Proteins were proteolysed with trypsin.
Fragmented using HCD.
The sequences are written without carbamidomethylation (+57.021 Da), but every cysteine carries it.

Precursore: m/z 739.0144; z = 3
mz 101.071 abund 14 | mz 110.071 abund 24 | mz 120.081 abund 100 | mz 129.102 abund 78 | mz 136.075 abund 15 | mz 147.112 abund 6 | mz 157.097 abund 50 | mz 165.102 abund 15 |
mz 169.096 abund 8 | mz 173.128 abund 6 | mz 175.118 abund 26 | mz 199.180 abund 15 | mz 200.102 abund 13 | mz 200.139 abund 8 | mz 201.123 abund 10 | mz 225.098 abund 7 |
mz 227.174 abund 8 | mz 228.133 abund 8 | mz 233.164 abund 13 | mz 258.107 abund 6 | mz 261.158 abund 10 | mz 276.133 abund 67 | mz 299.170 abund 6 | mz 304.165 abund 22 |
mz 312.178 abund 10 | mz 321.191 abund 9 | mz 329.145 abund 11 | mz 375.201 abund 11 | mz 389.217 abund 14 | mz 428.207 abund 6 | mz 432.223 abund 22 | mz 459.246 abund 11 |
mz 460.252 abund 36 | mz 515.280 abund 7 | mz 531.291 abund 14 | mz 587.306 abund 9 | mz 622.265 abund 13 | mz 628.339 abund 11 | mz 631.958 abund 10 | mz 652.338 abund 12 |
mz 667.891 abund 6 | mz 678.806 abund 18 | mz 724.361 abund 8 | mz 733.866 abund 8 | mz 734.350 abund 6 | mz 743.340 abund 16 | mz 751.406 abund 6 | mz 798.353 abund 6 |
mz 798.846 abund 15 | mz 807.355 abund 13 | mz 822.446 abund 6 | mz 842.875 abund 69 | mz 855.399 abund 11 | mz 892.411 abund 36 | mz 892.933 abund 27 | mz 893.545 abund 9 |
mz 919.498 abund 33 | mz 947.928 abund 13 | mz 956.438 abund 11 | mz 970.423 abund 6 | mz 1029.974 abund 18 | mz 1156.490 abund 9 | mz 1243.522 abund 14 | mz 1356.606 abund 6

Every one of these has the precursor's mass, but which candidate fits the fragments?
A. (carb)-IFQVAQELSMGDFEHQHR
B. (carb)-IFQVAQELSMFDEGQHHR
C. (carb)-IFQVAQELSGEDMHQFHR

C ((carb)-IFQVAQELSGEDMHQFHR). The b and y ions that match come to 17 for A, 17 for B and 22 for C.

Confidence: secure
Fragment ions:
101.07	immonium Q
110.07	immonium H
120.08	immonium F
129.10	a1
157.10	b1
173.13	int. LS-28
175.12	y1
200.10	int. AQ
200.14	int. QV-28
201.12	int. LS
228.13	int. QV
258.11	int. QE
276.13	int. FQ
299.17	int. QVA
304.17	b2
312.18	y2
329.15	int. AQE
375.20	int. FQV
428.21	y6^2
432.22	b3
459.25	y3
531.29	b4
587.31	y4
622.27	y10^2
678.81	y11^2
724.36	y5
798.35	y13-18^2
798.85	y13-17^2
807.36	y13^2
842.88	y14^2
855.40	y6
892.41	y15^2
947.93	y16-17^2
956.44	y16^2
970.42	y7
1029.97	y17^2
1156.49	y9
1243.52	y10
1356.61	y11